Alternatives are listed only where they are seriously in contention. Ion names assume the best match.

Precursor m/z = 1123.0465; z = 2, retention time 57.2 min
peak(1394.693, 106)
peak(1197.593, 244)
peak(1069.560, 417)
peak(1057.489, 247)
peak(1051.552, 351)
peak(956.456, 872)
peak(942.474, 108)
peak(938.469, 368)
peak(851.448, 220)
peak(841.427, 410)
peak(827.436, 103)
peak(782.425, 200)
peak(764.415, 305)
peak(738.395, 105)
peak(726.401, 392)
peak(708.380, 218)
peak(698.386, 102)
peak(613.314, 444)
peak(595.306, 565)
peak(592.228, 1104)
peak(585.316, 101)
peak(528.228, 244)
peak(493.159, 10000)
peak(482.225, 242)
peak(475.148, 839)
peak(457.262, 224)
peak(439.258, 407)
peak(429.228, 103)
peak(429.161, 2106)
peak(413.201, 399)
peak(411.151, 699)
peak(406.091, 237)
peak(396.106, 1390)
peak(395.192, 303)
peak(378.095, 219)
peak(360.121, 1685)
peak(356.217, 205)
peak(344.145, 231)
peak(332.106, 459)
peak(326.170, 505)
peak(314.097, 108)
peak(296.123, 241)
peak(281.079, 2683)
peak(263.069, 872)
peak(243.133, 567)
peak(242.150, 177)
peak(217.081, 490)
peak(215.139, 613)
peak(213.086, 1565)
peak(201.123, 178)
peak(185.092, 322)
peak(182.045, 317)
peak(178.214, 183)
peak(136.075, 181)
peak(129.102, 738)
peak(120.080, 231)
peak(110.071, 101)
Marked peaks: int PD-CO at 185.09, int LS at 201.12, int PD at 213.09, a2 at 215.14, y2-CH4SO at 217.08, int IQ at 242.15, b2 at 243.13, y2-H2O at 263.07, y2 at 281.08, int PDL at 326.17, y3-CH4SO at 332.11, int LDD at 344.15, b3 at 356.22, int PDM(+15.99) at 360.12, y3-H2O at 378.10, y3 at 396.11, int PDLS at 413.20, y4-CH4SO at 429.16, b4-H2O at 439.26, b4 at 457.26, y4-H2O at 475.15, y4 at 493.16, y5-CH4SO at 528.23, y5 at 592.23, int PDLSSL at 613.31, b7-H2O at 764.42, b7 at 782.43, b8-H2O at 851.45, b13-H2O at 1394.69
Proposed peptides:
- ELLTPDLSSLLDDIQVPDM(+15.99)D 90%
Share of listed intensity explained: 78%
Bonds covered: 8 of 19
Measured neutral mass: 2244.078 Da
Order not shown by the fragments: E1-L2, P5-L7, S8-Q15, M19-D20

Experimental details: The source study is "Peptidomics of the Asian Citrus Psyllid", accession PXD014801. The sample comes from Diaphorina citri. The study develops methods to extract endogenous peptides from the Asian citrus psyllid, the insect vector of the bacteria causing Huanglongbing, and describes its native peptidome with a focus on candidate neuropeptides. Phenol, chloroform/methanol and TCA/acetone extraction methods were compared. Digestion enzyme: none used. Instrument: Orbitrap Fusion Lumos.